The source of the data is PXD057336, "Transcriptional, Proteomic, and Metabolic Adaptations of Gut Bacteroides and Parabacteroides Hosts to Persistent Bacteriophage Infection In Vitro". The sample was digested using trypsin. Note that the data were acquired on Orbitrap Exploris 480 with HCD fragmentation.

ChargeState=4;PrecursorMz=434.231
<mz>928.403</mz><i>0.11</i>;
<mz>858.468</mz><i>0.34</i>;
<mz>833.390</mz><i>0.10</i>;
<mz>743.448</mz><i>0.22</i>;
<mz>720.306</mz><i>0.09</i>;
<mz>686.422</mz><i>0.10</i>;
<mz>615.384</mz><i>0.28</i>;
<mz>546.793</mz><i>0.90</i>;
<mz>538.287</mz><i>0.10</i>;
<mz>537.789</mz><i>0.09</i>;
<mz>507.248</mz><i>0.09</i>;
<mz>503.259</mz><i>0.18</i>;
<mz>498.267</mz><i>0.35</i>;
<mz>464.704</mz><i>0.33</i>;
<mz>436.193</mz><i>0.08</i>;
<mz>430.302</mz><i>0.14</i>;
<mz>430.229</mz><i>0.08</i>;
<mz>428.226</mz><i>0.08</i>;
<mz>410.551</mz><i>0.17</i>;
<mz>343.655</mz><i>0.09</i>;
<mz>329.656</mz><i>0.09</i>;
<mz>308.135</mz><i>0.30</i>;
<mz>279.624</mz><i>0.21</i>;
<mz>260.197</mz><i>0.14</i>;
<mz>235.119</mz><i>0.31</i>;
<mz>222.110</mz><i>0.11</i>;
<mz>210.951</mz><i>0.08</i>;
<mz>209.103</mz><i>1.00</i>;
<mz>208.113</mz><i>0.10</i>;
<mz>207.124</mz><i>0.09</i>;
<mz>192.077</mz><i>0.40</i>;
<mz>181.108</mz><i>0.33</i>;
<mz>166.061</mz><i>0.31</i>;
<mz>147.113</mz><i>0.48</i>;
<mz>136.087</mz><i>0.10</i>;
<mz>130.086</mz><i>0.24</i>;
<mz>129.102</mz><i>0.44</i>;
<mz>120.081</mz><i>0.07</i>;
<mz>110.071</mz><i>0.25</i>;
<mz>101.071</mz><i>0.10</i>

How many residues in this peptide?
Peptide length = 17 residues.

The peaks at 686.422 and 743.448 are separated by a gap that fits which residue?
A gap of 57.026 fits glycine (G), residue mass 57.021.

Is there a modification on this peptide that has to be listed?
No, none to report.

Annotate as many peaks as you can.
147.113 y1 +K; 260.197 y2 +I; 430.302 y4 +GL; 615.384 y6 +GQ; 686.422 y7 +A; 743.448 y8 +G; 858.468 y9 +D; 498.267 y10++ +H; 546.793 y11++ +P; 410.551 y12+++ +H; 129.102 y1-H2O; 130.086 y1-NH3; 537.789 y11-H2O++; 181.108 internal-AH-CO; 207.124 internal-HP-CO; 209.103 internal-AH; 235.119 internal-HP; 101.071 Imm-Q; 110.071 Imm-H; 120.081 Imm-F; 538.287 y11-H2O++ M+1

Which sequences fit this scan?
FTGKAHPHDGAGQGLIK (99%)

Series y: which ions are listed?
y1, y2, y4, y6, y7, y8, y9, y10, y11 and y12.

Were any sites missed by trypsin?
Missed after K4; count 1.